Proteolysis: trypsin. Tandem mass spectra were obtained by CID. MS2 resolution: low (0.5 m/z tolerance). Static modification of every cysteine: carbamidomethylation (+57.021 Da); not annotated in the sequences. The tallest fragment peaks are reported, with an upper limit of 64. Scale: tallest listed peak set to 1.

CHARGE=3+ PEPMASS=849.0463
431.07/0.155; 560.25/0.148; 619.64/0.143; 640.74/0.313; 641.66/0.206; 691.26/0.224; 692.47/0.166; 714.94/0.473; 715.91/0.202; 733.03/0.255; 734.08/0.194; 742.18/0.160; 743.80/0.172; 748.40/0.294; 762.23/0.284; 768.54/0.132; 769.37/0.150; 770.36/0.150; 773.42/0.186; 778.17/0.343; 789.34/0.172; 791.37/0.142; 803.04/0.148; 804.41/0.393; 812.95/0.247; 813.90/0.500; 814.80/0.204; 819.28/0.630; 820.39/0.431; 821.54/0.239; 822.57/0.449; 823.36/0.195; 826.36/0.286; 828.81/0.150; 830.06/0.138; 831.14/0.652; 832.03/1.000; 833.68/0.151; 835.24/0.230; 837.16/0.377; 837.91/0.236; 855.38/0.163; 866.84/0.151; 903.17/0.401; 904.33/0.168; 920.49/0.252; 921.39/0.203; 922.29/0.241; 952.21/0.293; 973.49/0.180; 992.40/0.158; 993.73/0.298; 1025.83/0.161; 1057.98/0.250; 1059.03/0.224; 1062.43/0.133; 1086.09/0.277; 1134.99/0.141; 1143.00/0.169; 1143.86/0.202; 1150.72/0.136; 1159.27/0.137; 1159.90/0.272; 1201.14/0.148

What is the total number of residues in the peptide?
It has 24 residues.

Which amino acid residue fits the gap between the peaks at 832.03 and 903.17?
The gap equals 71.14 and corresponds to alanine (A), which has a residue mass of 71.04.

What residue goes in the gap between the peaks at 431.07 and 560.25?
For a gap of 129.18, the match is glutamate (E), with residue mass 129.04.

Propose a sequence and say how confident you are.
VKDQGSCGACWSFAATGAMEGINK
Conf.: 0.99

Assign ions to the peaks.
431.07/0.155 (y4); 560.25/0.148 (y5); 619.64/0.143 (unknown); 640.74/0.313 (unknown); 641.66/0.206 (unknown); 691.26/0.224 (y6); 692.47/0.166 (unknown); 714.94/0.473 (unknown); 715.91/0.202 (unknown); 733.03/0.255 (unknown); 734.08/0.194 (unknown); 742.18/0.160 (b13^2+ or y14^2+); 743.80/0.172 (unknown); 748.40/0.294 (unknown); 762.23/0.284 (y7); 768.54/0.132 (unknown); 769.37/0.150 (unknown); 770.36/0.150 (unknown); 773.42/0.186 (unknown); 778.17/0.343 (b14^2+); 789.34/0.172 (unknown); 791.37/0.142 (unknown); 803.04/0.148 (unknown); 804.41/0.393 (b15-H2O^2+); 812.95/0.247 (unknown); 813.90/0.500 (unknown); 814.80/0.204 (unknown); 819.28/0.630 (y8); 820.39/0.431 (y8 iso1); 821.54/0.239 (unknown); 822.57/0.449 (unknown); 823.36/0.195 (unknown); 826.36/0.286 (unknown); 828.81/0.150 (unknown); 830.06/0.138 (unknown); 831.14/0.652 (unknown); 832.03/1.000 (b8); 833.68/0.151 (unknown); 835.24/0.230 (unknown); 837.16/0.377 (unknown); 837.91/0.236 (unknown); 855.38/0.163 (unknown); 866.84/0.151 (unknown); 903.17/0.401 (b9); 904.33/0.168 (b9 iso1); 920.49/0.252 (y9); 921.39/0.203 (unknown); 922.29/0.241 (unknown); 952.21/0.293 (unknown); 973.49/0.180 (unknown); 992.40/0.158 (unknown); 993.73/0.298 (unknown); 1025.83/0.161 (unknown); 1057.98/0.250 (b20^2+); 1059.03/0.224 (unknown); 1062.43/0.133 (y11); 1086.09/0.277 (unknown); 1134.99/0.141 (unknown); 1143.00/0.169 (b22^2+); 1143.86/0.202 (unknown); 1150.72/0.136 (unknown); 1159.27/0.137 (y22^2+); 1159.90/0.272 (unknown); 1201.14/0.148 (unknown)

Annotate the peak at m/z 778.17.
mz=778.17; ion=b14^2+; description=the first 14 residues (VKDQGSCGACWSFA), charge 2+